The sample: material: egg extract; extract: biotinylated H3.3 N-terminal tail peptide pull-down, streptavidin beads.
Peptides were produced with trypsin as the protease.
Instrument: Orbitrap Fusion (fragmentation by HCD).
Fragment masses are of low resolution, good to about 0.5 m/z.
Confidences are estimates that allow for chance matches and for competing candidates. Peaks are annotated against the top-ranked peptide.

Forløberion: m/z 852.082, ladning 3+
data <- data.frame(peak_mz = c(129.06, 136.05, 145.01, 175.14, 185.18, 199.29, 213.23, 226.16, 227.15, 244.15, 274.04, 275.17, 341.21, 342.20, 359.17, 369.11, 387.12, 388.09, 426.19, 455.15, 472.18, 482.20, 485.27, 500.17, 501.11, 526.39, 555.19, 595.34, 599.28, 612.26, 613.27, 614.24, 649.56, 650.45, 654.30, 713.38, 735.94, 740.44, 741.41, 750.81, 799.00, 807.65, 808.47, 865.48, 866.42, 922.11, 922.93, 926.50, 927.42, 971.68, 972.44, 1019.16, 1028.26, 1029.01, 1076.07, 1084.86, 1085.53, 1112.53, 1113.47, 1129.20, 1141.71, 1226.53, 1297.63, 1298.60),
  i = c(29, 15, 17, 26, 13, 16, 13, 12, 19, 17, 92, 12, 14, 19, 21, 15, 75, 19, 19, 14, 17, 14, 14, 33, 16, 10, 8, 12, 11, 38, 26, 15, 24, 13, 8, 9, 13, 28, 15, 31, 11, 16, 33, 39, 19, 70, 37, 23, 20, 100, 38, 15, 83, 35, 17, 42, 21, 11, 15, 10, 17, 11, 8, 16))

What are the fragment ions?
b2 = 145.01, y1 = 175.14, b3 = 274.04, a4 = 359.17, b4-H2O = 369.11, b4 = 387.12, b4 13C = 388.09, y3 = 426.19, b5-H2O = 482.20, b5 = 500.17, y4 = 555.19, b6-H2O or y5-NH3 = 595.34, y5 = 612.26, y10(2+) = 649.56, y6 = 740.44, y6 13C = 741.41, y12(2+) = 750.81, y14(2+) = 865.48, y15(2+) = 922.11, y7 = 926.50, y16(2+) = 971.68, y17(2+) = 1028.26, y18(2+) = 1084.86, y8 = 1112.53, y9 = 1226.53, y10 = 1297.63

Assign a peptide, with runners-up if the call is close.
SGEIIIVLDDSDANWWKGENHR - near certain

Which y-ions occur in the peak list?
y1, y3, y4, y5, y6, y7, y8, y9, y10, y12, y14, y15, y16, y17 and y18.